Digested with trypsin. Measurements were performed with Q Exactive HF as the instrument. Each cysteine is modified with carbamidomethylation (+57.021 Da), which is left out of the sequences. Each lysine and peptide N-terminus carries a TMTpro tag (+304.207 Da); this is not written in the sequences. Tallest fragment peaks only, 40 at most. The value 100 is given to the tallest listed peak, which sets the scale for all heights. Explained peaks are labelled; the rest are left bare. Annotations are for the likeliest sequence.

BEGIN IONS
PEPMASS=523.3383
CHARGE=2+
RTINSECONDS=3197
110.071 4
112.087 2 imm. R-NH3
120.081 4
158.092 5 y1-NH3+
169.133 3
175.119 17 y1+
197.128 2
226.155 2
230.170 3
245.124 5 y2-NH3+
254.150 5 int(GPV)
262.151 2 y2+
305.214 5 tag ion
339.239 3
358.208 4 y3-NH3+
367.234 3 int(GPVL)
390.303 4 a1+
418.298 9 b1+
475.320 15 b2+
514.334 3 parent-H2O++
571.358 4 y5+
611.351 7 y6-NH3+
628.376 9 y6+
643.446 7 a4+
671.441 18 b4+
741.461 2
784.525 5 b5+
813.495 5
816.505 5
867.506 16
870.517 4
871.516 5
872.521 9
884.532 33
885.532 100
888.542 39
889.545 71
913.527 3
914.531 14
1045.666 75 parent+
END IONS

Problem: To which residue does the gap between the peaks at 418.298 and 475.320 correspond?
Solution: For a gap of 57.022, the match is glycine (G), with residue mass 57.021.

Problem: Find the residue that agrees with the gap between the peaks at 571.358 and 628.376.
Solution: Spacing 57.018 -> glycine (G), residue mass 57.021.

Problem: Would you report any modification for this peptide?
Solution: No, none to report.

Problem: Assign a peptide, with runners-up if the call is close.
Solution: LGPVLSR
Confidence in the match: 0.98

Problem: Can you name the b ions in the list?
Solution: b1, b2, b4 and b5.